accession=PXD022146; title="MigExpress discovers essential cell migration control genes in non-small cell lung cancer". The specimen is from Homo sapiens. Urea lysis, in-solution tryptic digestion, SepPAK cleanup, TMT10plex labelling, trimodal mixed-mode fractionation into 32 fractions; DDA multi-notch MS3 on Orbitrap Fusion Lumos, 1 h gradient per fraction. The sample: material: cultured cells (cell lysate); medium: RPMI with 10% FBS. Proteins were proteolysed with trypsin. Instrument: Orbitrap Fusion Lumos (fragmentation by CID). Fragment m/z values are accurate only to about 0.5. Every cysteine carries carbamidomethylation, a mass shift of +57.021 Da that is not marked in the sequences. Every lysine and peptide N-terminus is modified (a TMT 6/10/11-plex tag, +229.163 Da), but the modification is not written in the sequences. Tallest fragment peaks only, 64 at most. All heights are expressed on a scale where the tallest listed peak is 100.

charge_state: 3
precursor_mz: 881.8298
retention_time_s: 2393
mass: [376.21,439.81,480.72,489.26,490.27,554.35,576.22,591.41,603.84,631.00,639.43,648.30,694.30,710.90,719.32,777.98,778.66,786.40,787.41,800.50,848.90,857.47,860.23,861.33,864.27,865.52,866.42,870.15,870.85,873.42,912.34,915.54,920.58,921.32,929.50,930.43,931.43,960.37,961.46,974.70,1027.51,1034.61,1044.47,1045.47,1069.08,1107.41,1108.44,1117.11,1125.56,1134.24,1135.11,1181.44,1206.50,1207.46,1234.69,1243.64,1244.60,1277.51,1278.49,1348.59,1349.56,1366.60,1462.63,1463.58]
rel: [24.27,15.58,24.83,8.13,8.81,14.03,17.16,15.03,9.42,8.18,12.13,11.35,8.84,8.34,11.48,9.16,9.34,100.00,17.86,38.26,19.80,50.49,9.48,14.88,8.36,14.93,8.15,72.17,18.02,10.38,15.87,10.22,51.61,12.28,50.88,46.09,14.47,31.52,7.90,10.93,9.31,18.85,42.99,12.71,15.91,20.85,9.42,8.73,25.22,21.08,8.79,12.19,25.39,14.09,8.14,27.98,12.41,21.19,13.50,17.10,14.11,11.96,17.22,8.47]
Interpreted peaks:
y5+	786.40
b15-H2O++	920.58
b15++	929.50
b13++	857.47
y7+	930.43
y8+	1044.47
b12++	800.50
b6+	960.37
b8+	1206.50
y1+	376.21
b9+	1277.51
y19++ or b19++	1134.24
b7+	1107.41
b17++	1034.61
y5+ isotope	787.41
b11+	1462.63
y3+	576.22
b10+	1348.59
y9++	591.41
b5+	861.33
y7+ isotope	931.43
b10+ isotope	1349.56
b8+ isotope	1207.46
b9+ isotope	1278.49
y8+ isotope	1045.47
y9+	1181.44
y11+	1366.60
y12++ or a4+	719.32
y10++	648.30
y6+	873.42
b7+ isotope	1108.44
b2+	490.27
b11+ isotope	1463.58
y2+	489.26
b6+ isotope	961.46
Proposed peptide: FIQENVFVAANHNGSPLSIK [99%]
Modified residues: only the fixed ones; Matched intensity: 65%; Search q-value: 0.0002; From protein: Uridine 5'-monophosphate synthase (UMPS, P11172); Position in protein: 200-219; Organism: Homo sapiens; Stretches of unproven order: F1-I2, Q3-N5, P16-L17